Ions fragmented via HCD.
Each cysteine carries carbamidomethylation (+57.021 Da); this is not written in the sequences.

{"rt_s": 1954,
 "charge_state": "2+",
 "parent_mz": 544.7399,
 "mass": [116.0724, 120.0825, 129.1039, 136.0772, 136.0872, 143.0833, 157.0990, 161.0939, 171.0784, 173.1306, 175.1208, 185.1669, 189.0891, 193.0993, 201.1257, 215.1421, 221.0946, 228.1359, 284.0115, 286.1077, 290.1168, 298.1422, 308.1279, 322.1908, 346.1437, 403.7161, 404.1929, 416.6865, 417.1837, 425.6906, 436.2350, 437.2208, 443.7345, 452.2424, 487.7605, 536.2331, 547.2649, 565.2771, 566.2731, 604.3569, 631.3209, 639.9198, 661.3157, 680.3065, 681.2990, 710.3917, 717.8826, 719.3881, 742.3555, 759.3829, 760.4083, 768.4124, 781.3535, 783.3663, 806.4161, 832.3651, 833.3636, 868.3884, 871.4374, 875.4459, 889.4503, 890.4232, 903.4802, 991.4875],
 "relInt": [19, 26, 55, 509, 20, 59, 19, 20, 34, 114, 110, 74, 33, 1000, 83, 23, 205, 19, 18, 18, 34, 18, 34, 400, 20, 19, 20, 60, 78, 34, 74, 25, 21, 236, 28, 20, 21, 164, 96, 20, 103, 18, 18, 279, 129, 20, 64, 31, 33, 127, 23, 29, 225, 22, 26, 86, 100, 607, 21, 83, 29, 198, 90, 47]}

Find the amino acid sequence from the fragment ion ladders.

A neutral mass of 1087.465 Da follows from the precursor at m/z 544.7399 with charge 2+.

Reading from the C-terminal end, the y series starts at water plus a proton (19.018):
y1 175.1208: +156.1030 = R
y2 322.1908: +147.0700 = F
y3 436.2350: +114.0442 = N
y4 565.2771: +129.0421 = E
y5 680.3065: +115.0294 = D
y6 781.3535: +101.0470 = T
y7 868.3884: +87.0349 = S
The gap from the last y ion to the whole peptide (MH+) is 220.08, which corresponds to perhaps G + Y (order unknown)

b ions, from the N-terminus, starting at a proton (1.007):
b2 221.0946: +220.0873 = perhaps G + Y (order unknown)
b3 308.1279: +87.0333 = S

Result: <220.0873>STDENFR, incomplete where a mass is shown.

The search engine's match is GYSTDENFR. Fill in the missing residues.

- GY: calculated 220.085, observed 220.0873
The peptide's calculated mass is 1087.457 Da.

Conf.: 99%
Identified fragments: 120.0825 -> immonium F; 136.0772 -> immonium Y; 161.0939 -> internal-ST-CO; 171.0784 -> internal-ST-H2O; 175.1208 -> y1; 189.0891 -> internal-ST; 193.0993 -> a2; 221.0946 -> b2; 290.1168 -> b3-H2O; 308.1279 -> b3; 322.1908 -> y2; 425.6906 -> y7-H2O^2+; 436.2350 -> y3; 536.2331 -> p-NH3^2+; 547.2649 -> y4-H2O; 565.2771 -> y4; 680.3065 -> y5; 781.3535 -> y6; 868.3884 -> y7